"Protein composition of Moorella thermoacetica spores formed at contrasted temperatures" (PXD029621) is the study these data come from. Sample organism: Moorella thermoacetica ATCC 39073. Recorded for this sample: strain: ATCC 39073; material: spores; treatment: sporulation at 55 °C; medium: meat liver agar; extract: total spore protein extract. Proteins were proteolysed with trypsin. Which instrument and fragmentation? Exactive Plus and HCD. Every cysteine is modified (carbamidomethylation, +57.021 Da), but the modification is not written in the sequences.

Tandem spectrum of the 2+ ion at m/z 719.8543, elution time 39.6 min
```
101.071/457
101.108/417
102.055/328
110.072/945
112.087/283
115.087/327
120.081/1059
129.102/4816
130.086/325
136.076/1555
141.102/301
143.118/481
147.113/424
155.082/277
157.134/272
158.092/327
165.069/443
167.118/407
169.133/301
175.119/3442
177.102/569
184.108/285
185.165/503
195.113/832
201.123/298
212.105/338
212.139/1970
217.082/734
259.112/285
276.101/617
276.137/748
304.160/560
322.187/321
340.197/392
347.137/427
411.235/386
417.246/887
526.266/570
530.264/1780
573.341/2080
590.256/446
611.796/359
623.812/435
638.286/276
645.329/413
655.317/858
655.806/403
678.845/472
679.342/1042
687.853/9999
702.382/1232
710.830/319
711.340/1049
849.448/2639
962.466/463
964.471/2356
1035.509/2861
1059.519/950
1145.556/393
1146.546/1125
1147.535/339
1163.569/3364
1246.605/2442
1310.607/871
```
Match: KM[Oxidation]QADFEGVLER (confident, 99%)
Modifications: oxidation on M2
Elemental formula: C61H99N17O21S
Monoisotopic mass: 1437.6922 Da
Backbone bonds with an ion: 10 of 11
Observed mass: 1437.694 Da
Residues whose order the peaks leave open: G8-V9
Interpreted peaks: immonium Q (101.071), a1 (101.108), immonium E (102.055), immonium R-NH3 (112.087), immonium F (120.081), y1-NH3 (158.092), y1 (175.119), b2-CH4SO (212.139), b2-NH3 (259.112), b2 (276.137), y2 (304.160), b3-CH4SO (340.197), int. M[Oxidation]QA (347.137), b4-CH4SO (411.235), y3 (417.246), y5 (573.341), b5 (590.256), y11^2+ (655.806), precursor-CH4SO^2+ (687.853), y6 (702.382), precursor-NH3^2+ (711.340), y7 (849.448), y8 (964.471), y9 (1035.509), y10-H2O (1145.556), y10-NH3 (1146.546), y10 (1163.569), y11-CH4SO (1246.605), y11 (1310.607)